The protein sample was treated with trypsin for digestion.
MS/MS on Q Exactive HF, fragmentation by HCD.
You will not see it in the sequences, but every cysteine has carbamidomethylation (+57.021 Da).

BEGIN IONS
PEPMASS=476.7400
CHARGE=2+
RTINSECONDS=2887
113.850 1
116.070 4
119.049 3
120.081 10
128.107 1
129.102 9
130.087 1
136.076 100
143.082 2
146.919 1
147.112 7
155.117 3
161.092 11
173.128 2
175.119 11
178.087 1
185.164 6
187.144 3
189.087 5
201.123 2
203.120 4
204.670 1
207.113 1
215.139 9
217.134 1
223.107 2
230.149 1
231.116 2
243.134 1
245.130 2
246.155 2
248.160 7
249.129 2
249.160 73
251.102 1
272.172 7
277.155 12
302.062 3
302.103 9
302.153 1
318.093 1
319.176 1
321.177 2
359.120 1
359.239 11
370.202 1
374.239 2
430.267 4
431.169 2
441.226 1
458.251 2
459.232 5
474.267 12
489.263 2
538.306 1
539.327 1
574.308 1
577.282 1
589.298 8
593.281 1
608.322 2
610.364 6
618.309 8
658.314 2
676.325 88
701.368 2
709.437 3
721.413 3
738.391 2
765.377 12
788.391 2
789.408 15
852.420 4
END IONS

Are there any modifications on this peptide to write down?
No, none to report.

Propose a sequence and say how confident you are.
YLSDDIAR
Chance of being right: 0.99
Also possible: none

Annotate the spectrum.
mz,ion
136.076,imm Y
676.325,y6+
249.160,a2+
789.408,y7+
277.155,b2+
474.267,y4+
359.239,y3+
175.119,y1+
589.298,y5+
201.123,LS internal
173.128,LS-CO internal
246.155,y2+
658.314,y6-H2O+
318.093,SDD internal
Likely interfering peptide: TSFEDNLK (2+, m/z 477.23): y1+ 147.112, b2+ 189.087, y3+ 374.239, y4+ 489.263, y5+ 618.309, y6+ 765.377